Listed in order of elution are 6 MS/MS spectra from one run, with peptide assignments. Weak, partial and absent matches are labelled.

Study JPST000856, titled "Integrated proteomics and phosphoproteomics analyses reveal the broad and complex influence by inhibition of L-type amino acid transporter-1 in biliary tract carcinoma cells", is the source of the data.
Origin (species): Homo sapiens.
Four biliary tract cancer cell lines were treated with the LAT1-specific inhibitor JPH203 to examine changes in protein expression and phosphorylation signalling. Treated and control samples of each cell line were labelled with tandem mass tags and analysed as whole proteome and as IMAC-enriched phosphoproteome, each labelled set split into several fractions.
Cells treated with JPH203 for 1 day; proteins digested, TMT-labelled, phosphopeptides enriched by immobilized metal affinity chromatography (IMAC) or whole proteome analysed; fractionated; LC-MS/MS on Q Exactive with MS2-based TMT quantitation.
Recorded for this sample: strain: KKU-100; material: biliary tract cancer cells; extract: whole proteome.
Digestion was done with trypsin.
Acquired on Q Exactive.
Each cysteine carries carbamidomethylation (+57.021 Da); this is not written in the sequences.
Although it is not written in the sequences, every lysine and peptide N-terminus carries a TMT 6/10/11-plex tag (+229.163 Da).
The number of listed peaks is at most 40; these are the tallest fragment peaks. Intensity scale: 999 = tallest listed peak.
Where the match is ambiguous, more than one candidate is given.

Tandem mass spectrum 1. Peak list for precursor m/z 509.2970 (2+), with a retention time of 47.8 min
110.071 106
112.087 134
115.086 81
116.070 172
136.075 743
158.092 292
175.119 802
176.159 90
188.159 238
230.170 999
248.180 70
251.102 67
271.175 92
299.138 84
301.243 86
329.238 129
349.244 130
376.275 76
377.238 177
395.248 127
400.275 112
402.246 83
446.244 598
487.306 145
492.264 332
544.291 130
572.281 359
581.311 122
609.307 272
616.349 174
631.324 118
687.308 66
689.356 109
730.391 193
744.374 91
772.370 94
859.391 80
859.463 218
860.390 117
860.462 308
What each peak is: 175.119: y1 +R, 402.246: y3 +NL, 689.356: y6 +ASE, 329.238: b1 +V, 400.275: b2 +A, 487.306: b3 +S, 616.349: b4 +E, 730.391: b5 +N, 158.092: y1-NH3, 271.175: y2-NH3, 301.243: a1, 112.087: immonium R-NH3, 230.170: cleaved tag
Proposed sequence: VASENLR [90%]
Modifications: only the fixed ones | Precursor mass error: -2.3 ppm | Residues whose order the peaks leave open: none

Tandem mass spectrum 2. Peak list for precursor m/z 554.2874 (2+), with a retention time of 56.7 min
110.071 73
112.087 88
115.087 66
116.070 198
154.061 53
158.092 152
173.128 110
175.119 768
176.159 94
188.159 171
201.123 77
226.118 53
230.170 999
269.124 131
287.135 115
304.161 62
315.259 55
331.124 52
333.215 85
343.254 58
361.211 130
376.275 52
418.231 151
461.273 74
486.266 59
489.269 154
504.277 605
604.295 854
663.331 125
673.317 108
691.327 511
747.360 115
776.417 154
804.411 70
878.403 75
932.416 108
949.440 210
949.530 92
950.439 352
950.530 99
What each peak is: 175.119: y1 +R, 304.161: y2 +E, 504.277: y4 +IS, 747.360: y6 +DQ, 361.211: b1 +M, 604.295: b3 +DQ, 804.411: b5 +IS, 158.092: y1-NH3, 287.135: y2-NH3, 486.266: y4-H2O, 333.215: a1, 776.417: a5, 112.087: immonium R-NH3, 230.170: cleaved tag
Proposed sequence: MDQISER [55%]

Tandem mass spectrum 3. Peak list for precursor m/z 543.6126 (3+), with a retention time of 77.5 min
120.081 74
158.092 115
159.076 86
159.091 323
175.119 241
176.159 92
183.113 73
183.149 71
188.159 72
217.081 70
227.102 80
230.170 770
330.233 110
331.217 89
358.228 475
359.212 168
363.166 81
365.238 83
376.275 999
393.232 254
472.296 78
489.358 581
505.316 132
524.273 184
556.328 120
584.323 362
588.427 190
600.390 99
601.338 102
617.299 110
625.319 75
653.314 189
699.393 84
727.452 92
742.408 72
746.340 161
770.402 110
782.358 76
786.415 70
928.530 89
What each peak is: 175.119: y1 +R, 617.299: y5, 746.340: y6 +E, 358.228: b1 +Q, 584.323: b3 +PE, 770.402: b4 +W, 158.092: y1-NH3, 330.233: a1, 556.328: a3, 742.408: a4, 159.091: immonium W, 230.170: cleaved tag
Proposed sequence: QPEWLEEQQGR [99%]
Modifications: only the fixed ones | Precursor mass error: +0.2 ppm | Residues whose order the peaks leave open: P2-E3, E7-G10

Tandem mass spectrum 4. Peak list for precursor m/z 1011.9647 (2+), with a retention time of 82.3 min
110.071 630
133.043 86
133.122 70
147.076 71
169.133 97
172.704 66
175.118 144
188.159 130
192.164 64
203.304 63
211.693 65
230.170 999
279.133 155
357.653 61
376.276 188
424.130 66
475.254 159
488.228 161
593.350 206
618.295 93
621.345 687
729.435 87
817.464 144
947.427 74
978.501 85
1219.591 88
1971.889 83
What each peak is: none
Proposed sequence: no peptide assigned

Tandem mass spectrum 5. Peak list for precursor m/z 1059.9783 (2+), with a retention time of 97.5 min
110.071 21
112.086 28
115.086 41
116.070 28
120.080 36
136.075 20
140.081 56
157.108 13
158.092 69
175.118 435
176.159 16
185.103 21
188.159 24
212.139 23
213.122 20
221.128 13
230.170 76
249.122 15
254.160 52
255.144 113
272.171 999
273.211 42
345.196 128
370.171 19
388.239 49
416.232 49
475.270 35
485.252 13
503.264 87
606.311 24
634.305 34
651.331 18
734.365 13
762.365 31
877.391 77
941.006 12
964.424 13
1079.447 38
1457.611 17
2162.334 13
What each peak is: 175.118: y1 +R, 272.171: y2 +P, 345.196: b1 +D, 416.232: b2 +A, 503.264: b3 +S, 634.305: b4 +M, 762.365: b5 +Q, 877.391: b6 +D, 964.424: b7 +S, 1079.447: b8 +D, 157.108: y1-H2O, 158.092: y1-NH3, 254.160: y2-H2O, 255.144: y2-NH3, 370.171: y3-NH3, 485.252: b3-H2O, 388.239: a2, 475.270: a3, 606.311: a4, 734.365: a5, 221.128: internal TF-CO, 249.122: internal TF, 112.086: immonium R-NH3, 120.080: immonium F, 136.075: immonium Y, 230.170: cleaved tag
Proposed sequence: DASMQDSDTFEIYDPR [99%]
Modifications: only the fixed ones | Precursor mass error: +0.3 ppm | Residues whose order the peaks leave open: T9-D14

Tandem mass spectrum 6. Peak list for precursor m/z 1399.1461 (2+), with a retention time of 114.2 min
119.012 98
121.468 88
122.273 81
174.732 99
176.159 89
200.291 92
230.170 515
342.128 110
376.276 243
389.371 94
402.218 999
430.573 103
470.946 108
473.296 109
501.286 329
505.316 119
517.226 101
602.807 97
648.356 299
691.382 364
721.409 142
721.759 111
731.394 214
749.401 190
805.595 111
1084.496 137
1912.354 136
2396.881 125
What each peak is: 376.276: y1 +K, 505.316: y2 +E, 691.382: y4 +GE, 1084.496: y7 +YDD, 402.218: b2 +GD, 501.286: b3 +V, 648.356: b4 +F, 749.401: b5 +T, 731.394: b5-H2O, 473.296: a3, 721.409: a5, 342.128: internal PED, 230.170: cleaved tag
Proposed sequence: GDVFTMPEDEYTVYDDGEEK [90%]
Modifications: only the fixed ones | Precursor mass error: +1.7 ppm | Residues whose order the peaks leave open: G1-D2, M6-V13, Y14-D16, G17-E18